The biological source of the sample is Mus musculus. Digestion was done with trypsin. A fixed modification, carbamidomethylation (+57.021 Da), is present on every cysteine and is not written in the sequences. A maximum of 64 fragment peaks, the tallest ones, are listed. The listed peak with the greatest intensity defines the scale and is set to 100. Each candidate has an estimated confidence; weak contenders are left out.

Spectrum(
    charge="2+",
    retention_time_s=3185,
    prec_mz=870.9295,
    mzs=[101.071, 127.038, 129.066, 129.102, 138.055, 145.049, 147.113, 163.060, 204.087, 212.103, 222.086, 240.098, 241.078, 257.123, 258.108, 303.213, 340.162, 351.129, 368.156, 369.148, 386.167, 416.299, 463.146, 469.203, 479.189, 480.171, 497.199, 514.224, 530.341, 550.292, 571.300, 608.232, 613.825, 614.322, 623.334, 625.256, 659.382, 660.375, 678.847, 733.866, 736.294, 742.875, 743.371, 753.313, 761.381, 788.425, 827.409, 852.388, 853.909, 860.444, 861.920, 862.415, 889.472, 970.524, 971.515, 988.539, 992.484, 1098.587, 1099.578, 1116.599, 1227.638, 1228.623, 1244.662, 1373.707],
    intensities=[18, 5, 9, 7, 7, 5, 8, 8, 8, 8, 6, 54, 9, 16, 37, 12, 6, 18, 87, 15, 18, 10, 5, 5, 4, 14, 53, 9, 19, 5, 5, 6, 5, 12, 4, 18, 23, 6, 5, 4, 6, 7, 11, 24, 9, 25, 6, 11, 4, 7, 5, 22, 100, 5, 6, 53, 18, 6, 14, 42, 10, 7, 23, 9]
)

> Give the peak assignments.
147.11 = y1 +K; 303.21 = y2 +R; 416.30 = y3 +L; 530.34 = y4 +N; 659.38 = y5 +E; 788.43 = y6 +E; 889.47 = y7 +T; 988.54 = y8 +V; 1116.60 = y9 +Q; 1244.66 = y10 +Q; 1373.71 = y11 +E; 240.10 = b2 +[Gln->pyro-Glu]-QQ; 368.16 = b3 +Q; 497.20 = b4 +E; 625.26 = b5 +Q; 753.31 = b6 +Q; 852.39 = b7 +V; 129.10 = y1-H2O; 970.52 = y8-H2O; 971.52 = y8-NH3; 1098.59 = y9-H2O; 1099.58 = y9-NH3; 550.29 = y9-NH3²⁺; 1227.64 = y10-NH3; 613.83 = y10-H2O²⁺; 614.32 = y10-NH3²⁺; 678.85 = y11-NH3²⁺; 742.88 = y12-NH3²⁺; 222.09 = b2-H2O; 351.13 = b3-NH3; 479.19 = b4-H2O; 480.17 = b4-NH3; 608.23 = b5-NH3; 736.29 = b6-NH3; 212.10 = a2; 340.16 = a3; 469.20 = a4; 861.92 = precursor-H2O²⁺; 862.42 = precursor-NH3²⁺; 257.12 = internal QQ; 258.11 = internal QE; 386.17 = internal QQE; 514.22 = internal QQEQ; 101.07 = imm. Q; 743.37 = y12-NH3²⁺ isotope

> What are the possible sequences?
- [Gln->pyro-Glu]-QQQEQQVTEENLRK [near certain]

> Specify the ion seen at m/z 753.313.
m/z 753.313, ion b6, the first 6 residues (QQQEQQ), charge 1+.

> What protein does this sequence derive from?
Plasmalemma vesicle-associated protein (Plvap, Q91VC4), residues 206 to 219.

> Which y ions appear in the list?
y1, y2, y3, y4, y5, y6, y7, y8, y9, y10 and y11.